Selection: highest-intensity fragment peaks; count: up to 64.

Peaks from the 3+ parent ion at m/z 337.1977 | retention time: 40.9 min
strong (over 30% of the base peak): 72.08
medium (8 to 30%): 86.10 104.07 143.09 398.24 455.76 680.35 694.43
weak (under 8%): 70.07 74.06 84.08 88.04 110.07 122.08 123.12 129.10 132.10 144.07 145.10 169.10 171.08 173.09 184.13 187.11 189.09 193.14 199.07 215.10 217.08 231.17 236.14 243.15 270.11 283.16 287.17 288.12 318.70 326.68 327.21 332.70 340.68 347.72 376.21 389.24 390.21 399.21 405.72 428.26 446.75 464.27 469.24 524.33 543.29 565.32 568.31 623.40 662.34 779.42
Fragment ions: imm. V 72.08, imm. T 74.06, imm. L/I 86.10, imm. D 88.04, imm. H 110.07, y1 132.10, int TA-CO 145.10, int TA 173.09, a2 187.11, int DT-CO 189.09, int DT-H2O 199.07, b2 215.10, int DT 217.08, y2 231.17, int DTA-H2O 270.11, int DTA 288.12, y6 2+ 347.72, y7-H2O 2+ 389.24, b7 2+ 390.21, y7 2+ 398.24, int TAVR 428.26, y8-H2O 2+ 446.75, y8 2+ 455.76, int AVRH 464.27, y4 524.33, y5 623.40, y6 694.43, b7 779.42
Proposed peptide: VDTAVRHVL
P(correct): 99%
Close rivals: none
Calculated monoisotopic mass: 1008.5716 Da
Backbone bonds with an ion: 7 of 8
Protein's organism: Homo sapiens

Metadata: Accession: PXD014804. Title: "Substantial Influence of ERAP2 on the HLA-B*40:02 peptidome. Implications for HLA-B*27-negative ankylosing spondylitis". The material is from Homo sapiens. The study asks how the aminopeptidase ERAP2 shapes the peptide repertoire presented by HLA-B*40:02, an MHC class I allele linked to ankylosing spondylitis. HLA-B*40:02-bound peptides from wild-type and CRISPR ERAP2-knockout C1R-B*40:02 transfectant cells were compared by label-free quantitative LC-MS/MS, with three independent preparations per cell line. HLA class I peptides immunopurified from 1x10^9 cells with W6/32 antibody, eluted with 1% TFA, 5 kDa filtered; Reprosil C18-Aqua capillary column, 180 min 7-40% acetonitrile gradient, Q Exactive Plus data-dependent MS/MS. Conditions of this sample: strain: HMy2.C1R transfected with HLA-B*40:02; material: B lymphoblastoid cells; extract: HLA class I-bound peptides (W6/32 immunoaffinity, acid elution). Digestion enzyme: none used. MS/MS fragmentation: HCD.